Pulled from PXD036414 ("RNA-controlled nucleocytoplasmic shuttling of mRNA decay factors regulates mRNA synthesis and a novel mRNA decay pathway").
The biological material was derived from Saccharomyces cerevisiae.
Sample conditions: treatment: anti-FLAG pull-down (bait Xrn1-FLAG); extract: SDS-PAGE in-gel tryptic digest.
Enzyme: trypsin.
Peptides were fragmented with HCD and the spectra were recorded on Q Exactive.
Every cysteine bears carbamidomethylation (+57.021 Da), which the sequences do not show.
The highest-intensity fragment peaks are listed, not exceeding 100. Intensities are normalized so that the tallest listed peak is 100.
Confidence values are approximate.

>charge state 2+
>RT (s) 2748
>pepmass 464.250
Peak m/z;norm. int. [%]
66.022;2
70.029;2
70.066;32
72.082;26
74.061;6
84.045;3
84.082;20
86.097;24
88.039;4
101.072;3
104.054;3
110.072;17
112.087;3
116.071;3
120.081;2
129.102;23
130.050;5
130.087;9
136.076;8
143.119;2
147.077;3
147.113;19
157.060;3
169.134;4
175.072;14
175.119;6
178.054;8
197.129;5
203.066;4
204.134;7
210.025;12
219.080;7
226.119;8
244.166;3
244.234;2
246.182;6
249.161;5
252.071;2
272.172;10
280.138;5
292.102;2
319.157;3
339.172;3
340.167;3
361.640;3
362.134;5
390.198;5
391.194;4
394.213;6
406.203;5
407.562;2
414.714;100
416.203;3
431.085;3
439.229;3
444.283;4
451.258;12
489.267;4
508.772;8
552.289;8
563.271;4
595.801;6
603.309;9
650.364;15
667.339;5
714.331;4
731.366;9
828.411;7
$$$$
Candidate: VPQNVAGDK [99%]
Modified residues: none | Monoisotopic mass: 926.4821 Da | Intensity explained: 53% | Cleavages seen: 7 of 8 | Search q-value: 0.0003 | Organism: Saccharomyces cerevisiae | Order not fixed by the main ion series: G7-D8
Assigned peaks: immonium P 70.07, immonium V 72.08, immonium Q-NH3 84.05, immonium K-NH3 84.08, immonium D 88.04, immonium Q 101.07, y1-H2O 129.10, y1-NH3 130.09, y1 147.11, a2 169.13, b2 197.13, int PQ 226.12, y3 319.16, y4 390.20, y8-NH3 2+ 406.20, y8 2+ 414.71, b4 439.23, y5 489.27, y6 603.31, y7-NH3 714.33, y7 731.37, y8 828.41